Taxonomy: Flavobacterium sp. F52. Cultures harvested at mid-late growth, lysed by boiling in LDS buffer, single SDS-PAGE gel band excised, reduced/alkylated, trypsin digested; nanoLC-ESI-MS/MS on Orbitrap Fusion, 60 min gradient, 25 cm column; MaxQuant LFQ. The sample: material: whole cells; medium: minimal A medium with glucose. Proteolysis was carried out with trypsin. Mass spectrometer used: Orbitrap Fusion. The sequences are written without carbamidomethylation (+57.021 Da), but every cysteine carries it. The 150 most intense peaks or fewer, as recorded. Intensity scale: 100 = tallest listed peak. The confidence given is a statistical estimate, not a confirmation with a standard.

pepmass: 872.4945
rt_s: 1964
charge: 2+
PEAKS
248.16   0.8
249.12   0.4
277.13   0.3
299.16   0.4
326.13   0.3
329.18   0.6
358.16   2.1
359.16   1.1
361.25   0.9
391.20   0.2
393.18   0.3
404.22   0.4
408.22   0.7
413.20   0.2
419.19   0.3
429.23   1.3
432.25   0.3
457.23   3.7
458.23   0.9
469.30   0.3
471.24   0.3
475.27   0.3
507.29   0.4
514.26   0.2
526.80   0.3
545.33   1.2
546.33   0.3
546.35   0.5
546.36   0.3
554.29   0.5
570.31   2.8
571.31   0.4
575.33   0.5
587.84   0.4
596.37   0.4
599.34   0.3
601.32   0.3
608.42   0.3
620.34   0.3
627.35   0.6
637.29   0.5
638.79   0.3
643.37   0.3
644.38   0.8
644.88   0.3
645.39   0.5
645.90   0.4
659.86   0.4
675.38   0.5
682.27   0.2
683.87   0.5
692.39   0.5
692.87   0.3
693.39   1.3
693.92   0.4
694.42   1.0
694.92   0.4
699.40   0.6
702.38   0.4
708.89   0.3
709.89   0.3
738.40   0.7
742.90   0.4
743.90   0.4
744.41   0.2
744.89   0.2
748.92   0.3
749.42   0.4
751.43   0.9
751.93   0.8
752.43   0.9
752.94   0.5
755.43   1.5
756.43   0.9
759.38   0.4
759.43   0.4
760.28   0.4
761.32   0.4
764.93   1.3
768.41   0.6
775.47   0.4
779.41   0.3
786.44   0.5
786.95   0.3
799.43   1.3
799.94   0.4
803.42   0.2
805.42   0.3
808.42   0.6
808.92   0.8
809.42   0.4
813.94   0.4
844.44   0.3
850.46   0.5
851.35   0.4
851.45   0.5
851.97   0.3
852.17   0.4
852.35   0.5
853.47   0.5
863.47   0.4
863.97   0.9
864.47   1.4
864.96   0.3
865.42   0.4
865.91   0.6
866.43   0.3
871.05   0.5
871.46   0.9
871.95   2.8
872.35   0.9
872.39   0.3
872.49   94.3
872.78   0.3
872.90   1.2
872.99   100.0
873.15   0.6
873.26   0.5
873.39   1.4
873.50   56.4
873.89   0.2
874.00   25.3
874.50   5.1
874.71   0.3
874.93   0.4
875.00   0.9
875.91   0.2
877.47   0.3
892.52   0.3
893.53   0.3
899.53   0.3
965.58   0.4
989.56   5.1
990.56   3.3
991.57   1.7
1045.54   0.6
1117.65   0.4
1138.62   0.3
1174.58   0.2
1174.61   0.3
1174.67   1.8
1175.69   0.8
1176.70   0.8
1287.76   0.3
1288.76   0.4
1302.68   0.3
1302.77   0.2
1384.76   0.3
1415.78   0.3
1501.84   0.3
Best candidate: VEEVIGKPLSPYAITK (prob. 0.99)
Molecular formula: C81H134N18O24
Theoretical neutral mass: 1742.9818 Da
Mass error: -4.2 ppm
Neutral mass: 1742.974 Da
Order taken from the database: V1-E3, Y12-A13
Peak annotations:
mz,ion
248.16,y2
358.16,b3
361.25,y3
419.19,internal SPYA
429.23,a4
457.23,b4
458.23,b4 iso1
471.24,internal EEVI
526.80,b10(2+)
570.31,b5
571.31,b5 iso1
575.33,b11(2+)
587.84,y11(2+)
599.34,a6
627.35,b6
644.38,y12(2+)
644.88,y12(2+) iso1
675.38,y6-NH3
683.87,b13-NH3(2+)
692.39,y6
693.92,y13(2+)
738.40,b7-NH3
748.92,b14(2+)
755.43,b7
756.43,b7 iso1
779.41,y7
799.43,b15(2+)
863.97,precursor-NH3(2+)
864.47,precursor-NH3(2+) iso1
872.49,precursor(2+)
872.99,precursor(2+) iso1
892.52,y8
893.53,y8 iso1
965.58,b9
989.56,y9
990.56,y9 iso1
991.57,y9 iso2
1117.65,y10
1174.67,y11
1175.69,y11 iso1
1287.76,y12
1288.76,y12 iso1